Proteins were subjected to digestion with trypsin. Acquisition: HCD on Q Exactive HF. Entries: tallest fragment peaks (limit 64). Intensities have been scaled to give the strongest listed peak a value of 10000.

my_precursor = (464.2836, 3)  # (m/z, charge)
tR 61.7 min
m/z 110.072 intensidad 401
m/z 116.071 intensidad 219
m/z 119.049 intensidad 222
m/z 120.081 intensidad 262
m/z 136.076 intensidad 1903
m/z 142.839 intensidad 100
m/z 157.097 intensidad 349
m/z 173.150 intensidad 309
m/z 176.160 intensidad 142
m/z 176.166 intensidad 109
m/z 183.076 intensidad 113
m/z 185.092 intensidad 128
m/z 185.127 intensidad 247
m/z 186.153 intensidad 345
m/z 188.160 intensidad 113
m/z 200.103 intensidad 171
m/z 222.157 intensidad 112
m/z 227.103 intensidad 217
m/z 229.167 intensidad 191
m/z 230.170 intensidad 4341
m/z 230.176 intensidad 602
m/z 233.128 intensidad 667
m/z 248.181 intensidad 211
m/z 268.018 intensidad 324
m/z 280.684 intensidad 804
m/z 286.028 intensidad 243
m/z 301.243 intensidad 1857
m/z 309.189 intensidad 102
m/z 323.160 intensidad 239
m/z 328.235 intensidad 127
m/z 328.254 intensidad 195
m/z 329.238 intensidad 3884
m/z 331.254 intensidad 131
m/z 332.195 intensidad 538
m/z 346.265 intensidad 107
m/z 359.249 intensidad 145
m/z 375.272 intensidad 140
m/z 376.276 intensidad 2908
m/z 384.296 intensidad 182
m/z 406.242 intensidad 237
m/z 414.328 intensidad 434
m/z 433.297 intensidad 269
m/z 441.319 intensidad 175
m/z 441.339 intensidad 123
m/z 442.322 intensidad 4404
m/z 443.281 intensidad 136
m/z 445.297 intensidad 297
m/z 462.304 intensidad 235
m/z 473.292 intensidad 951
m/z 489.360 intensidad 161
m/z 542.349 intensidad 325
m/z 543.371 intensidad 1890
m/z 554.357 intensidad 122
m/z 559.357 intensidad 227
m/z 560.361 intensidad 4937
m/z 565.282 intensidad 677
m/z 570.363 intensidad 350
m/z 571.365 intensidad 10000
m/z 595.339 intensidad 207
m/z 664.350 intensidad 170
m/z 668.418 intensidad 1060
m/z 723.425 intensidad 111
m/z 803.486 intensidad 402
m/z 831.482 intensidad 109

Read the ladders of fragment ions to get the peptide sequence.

Precursor: m/z 464.2836; charge: 3+; neutral mass: 1389.829 Da.

y ladder, read from the C-terminal end, beginning with water plus a proton (19.018):
y1 376.276: +357.258 = K(+229.16)
y3 560.361: +184.085 = a gap that may be P + S (this step gives no order)
y4 723.425: +163.064 = Y
From the last y ion to the whole peptide (MH+): 667.41 = residues left unassigned

Starting from a proton (1.007), the b series reads from the N-terminus:
b1 329.238: +328.231 = V with the terminal +229.16
b2 442.322: +113.084 = L/I
b3 571.365: +129.043 = E
b4 668.418: +97.053 = P
b5 831.482: +163.064 = Y
Subtracting water and the last b ion from MH+: 541.34 = residues left unassigned

So far the sequence reads (tmt)-VLEPY[gap 184.085]K(tmt), with masses in place of the unread parts. Leu and Ile weigh the same, so both are written L.

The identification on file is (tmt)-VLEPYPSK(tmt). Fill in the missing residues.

Gap 184.085 -> PS (184.085)
The whole peptide comes to 1389.827 Da, against 1389.829 measured.

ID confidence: 0.99
What each peak is: imm(Y) (136.076), internal PS-CO (157.097), internal PS (185.092), internal EP (227.103), whole tag (230.170), y3++ (280.684), a1+ (301.243), b1+ (329.238), y1-NH3+ (359.249), y1+ (376.276), a2+ (414.328), b2+ (442.322), y2-H2O+ (445.297), y3-H2O+ (542.349), a3+ (543.371), y3+ (560.361), b3+ (571.365), b4+ (668.418), y4+ (723.425), a5+ (803.486), b5+ (831.482)